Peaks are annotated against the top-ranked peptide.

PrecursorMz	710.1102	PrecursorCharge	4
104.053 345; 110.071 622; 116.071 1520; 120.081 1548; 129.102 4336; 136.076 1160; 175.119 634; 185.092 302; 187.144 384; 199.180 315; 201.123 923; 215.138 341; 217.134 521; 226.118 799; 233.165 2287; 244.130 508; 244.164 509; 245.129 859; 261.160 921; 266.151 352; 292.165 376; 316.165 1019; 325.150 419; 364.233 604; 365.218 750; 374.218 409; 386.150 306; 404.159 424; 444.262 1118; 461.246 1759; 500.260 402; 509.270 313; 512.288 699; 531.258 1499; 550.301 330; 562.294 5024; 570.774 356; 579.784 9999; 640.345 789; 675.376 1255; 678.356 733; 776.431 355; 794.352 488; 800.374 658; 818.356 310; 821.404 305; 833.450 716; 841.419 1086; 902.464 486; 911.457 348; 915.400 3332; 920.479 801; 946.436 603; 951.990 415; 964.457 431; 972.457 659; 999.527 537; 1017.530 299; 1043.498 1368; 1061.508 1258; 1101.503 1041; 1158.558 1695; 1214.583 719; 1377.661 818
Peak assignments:
y5 562.29
y4 461.25
imm. F 120.08
y6 675.38
imm. Y 136.08
internal KPFA 444.26
b7 841.42
b9 1101.50
internal PFA 316.17
b11 1377.66
y9 920.48
b6 678.36
b10 1214.58
y8 833.45
b8 972.46
y1 175.12
imm. H 110.07
b3 364.23
y10-H2O 999.53
y9-H2O 902.46
y3 374.22
y10-H2O^2 500.26
y7 776.43
imm. M 104.05
b5 550.30
a2 199.18
y10^2 509.27
y10 1017.53
Sequences that fit:
1) ILHGEQYMELYKPFAPSGTLTSQAR: 0.99
Monoisotopic mass: 2836.4218 Da
Explained intensity: 38%
Protein match: Peroxisomal multifunctional enzyme type 2 (DPMN_113046, A0A9D4KHP8)
Position in protein: 414-438
Peptide ends: one end was not made by the enzyme
Residues the ladder does not order: I1-H3, G4-E5, K12-A15, Q23-A24

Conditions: Source organism: Dreissena rostriformis bugensis. Sample conditions: material: digestive gland. The protease used was trypsin. Tandem mass spectra were obtained on Q Exactive HF-X.